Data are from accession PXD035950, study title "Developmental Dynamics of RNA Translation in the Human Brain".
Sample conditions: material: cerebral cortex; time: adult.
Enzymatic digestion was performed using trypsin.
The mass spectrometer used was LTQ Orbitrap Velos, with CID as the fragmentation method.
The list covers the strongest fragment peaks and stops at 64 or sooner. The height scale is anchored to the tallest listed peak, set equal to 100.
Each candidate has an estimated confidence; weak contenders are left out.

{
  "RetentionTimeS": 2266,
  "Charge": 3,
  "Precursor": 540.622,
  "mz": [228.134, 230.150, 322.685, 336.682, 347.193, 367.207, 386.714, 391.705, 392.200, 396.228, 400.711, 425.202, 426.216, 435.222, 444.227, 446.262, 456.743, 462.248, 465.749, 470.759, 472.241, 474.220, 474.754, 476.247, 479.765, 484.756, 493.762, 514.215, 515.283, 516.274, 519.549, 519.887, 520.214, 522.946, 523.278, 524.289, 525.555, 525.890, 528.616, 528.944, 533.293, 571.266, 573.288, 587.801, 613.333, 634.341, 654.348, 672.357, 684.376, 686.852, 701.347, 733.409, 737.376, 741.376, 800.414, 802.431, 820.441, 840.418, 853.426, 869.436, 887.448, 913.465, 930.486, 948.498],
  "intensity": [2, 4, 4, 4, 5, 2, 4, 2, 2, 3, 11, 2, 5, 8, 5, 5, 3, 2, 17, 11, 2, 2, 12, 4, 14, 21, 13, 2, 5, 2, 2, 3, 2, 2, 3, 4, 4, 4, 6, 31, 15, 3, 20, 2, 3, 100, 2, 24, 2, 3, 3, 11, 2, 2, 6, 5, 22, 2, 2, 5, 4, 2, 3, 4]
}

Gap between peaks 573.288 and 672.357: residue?
Difference 99.069, in line with valine (V) (residue mass 99.068).

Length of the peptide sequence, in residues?
Residues: 15.

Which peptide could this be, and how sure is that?
TKEN(+0.98)VVQSVTSVAEK
Est. probability: 98%
Competing matches: none found

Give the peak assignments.
- 347.193: y3
- 446.262: y4
- 533.293: y5
- 634.341: y6
- 733.409: y7
- 367.207: y7 2+
- 820.441: y8
- 948.498: y9
- 474.754: y9 2+
- 524.289: y10 2+
- 230.150: b2
- 474.220: b4
- 573.288: b5
- 672.357: b6
- 336.682: b6 2+
- 800.414: b7
- 400.711: b7 2+
- 887.448: b8
- 444.227: b8 2+
- 493.762: b9 2+
- 587.801: b11 2+
- 737.376: b14 2+
- 515.283: y5-H2O
- 802.431: y8-H2O
- 930.486: y9-H2O
- 465.749: y9-H2O 2+
- 686.852: y13-H2O 2+
- 654.348: b6-H2O
- 391.705: b7-H2O 2+
- 392.200: b7-NH3 2+
- 869.436: b8-H2O
- 435.222: b8-H2O 2+
- 484.756: b9-H2O 2+
- 228.134: internal VQ
- 472.241: internal KEN(+0.98)V